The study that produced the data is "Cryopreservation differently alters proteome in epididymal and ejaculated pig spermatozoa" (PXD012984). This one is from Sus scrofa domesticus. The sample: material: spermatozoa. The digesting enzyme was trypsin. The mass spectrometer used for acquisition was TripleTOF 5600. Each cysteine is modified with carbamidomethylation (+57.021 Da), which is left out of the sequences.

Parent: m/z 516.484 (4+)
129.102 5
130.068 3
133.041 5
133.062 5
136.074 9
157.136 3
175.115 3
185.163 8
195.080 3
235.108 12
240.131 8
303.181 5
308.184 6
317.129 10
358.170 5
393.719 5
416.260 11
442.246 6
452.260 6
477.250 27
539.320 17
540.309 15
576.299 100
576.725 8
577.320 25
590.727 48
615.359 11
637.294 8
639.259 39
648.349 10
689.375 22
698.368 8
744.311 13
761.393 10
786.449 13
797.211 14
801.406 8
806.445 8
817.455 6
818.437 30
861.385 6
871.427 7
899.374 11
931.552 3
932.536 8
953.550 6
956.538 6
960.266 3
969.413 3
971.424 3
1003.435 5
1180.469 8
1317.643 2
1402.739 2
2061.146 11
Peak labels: 303.181 y2 +QR, 416.260 y3 +L, 576.299 y4 +C, 689.375 y5 +L, 393.719 y6(2+) +P, 442.246 y7(2+) +P, 590.727 b9(2+), 639.259 b10(2+) +P, 744.311 b12(2+) +PL
Candidate: NCHCHVGWEPPLCLQR - 0.90
Modifications: only the fixed ones; Calculated monoisotopic mass: 2061.9084 Da; Bonds covered: 6 of 15; From protein: Uncharacterized protein (A0A8D0I983); Position in protein: 656-671; Organism: Sus scrofa; Residues whose order the peaks leave open: N1-E9, Q15-R16